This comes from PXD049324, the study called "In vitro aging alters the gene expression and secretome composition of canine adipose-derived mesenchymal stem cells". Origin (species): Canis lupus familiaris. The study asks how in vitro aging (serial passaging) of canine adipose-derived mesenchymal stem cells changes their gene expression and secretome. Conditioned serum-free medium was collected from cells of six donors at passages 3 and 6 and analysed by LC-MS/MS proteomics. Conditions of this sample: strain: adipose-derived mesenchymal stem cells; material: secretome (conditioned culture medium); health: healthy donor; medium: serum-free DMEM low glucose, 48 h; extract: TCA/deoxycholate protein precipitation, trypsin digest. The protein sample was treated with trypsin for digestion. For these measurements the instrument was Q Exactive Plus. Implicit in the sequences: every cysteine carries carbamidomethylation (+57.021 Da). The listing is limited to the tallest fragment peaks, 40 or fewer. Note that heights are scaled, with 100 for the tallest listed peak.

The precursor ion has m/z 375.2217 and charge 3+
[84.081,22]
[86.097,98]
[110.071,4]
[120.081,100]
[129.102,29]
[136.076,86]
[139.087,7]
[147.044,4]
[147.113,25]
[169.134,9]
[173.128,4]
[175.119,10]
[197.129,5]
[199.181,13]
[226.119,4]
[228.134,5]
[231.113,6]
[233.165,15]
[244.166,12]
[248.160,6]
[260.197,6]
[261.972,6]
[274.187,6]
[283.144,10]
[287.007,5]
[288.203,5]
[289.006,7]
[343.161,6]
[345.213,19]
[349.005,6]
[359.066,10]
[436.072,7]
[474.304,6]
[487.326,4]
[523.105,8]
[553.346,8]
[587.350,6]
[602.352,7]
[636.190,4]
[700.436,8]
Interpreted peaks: 147.11 is y1 +K, 248.16 is y2 +T, 345.21 is y3 +P, 587.35 is y5 +NK, 700.44 is y6 +L, 129.10 is y1-H2O, 283.14 is a2, 228.13 is int. LN, 84.08 is immonium K-NH3, 86.10 is immonium L/I, 120.08 is immonium F, 136.08 is immonium Y
Assignment: YFLLNKPTK - 0.50; alternatively YLFINKPTK - 0.50
More than one peptide fits the precursor and some of the fragments.
Precursor neutral mass: 1122.643 Da